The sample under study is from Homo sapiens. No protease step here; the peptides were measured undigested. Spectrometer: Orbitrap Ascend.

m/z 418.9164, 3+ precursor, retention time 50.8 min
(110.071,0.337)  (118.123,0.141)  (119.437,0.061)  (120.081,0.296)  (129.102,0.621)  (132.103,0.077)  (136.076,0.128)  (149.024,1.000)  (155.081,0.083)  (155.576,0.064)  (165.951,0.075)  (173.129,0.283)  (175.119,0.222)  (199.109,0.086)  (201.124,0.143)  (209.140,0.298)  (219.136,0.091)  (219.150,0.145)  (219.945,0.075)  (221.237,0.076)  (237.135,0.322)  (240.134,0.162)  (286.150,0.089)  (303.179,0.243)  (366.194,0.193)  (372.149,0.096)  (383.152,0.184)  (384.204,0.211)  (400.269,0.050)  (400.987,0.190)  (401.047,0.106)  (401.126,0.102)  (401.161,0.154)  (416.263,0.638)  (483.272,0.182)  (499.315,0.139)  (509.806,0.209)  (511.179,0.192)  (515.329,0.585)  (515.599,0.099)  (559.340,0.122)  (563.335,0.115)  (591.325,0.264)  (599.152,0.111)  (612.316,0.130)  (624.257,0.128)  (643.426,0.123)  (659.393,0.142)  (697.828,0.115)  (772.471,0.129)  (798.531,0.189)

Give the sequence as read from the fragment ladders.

For the precursor at m/z 418.9164 in charge state 3+, the neutral mass is 1253.727 Da.

Starting from water plus a proton (19.018), the y series reads from the C-terminus:
y1 175.119: +156.101 = R
y2 303.179: +128.060 = Q
y3 416.263: +113.084 = L/I
y4 515.329: +99.066 = V
y5 643.426: +128.097 = K
y6 772.471: +129.045 = E
Remaining mass between the last y ion and MH+: 482.26 = a gap, not read here

From the N-terminus, the b series, with one proton (1.007) as its origin:
b2 237.135: +236.128 = possibly H + V
b3 384.204: +147.069 = F
b4 483.272: +99.068 = V
b5 612.316: +129.044 = E

Sequence with mass gaps: (236.128 Da)FVEKVLQR. Leu and Ile weigh the same, so both are written L.

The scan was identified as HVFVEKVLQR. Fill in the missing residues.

236.128 Da is HV, whose residues add up to 236.127.
The whole peptide comes to 1253.724 Da, against 1253.727 measured.

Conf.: 0.99
Ion assignments: [(110.071, "immonium H"), (120.081, "immonium F"), (175.119, "y(1)"), (209.140, "a(2)"), (237.135, "b(2)"), (286.150, "y(2)-NH3"), (303.179, "y(2)"), (366.194, "b(3)-H2O"), (384.204, "b(3)"), (416.263, "y(3)"), (483.272, "b(4)"), (509.806, "y(8)²⁺"), (515.329, "y(4)"), (559.340, "y(9)²⁺"), (612.316, "b(5)"), (643.426, "y(5)"), (772.471, "y(6)")]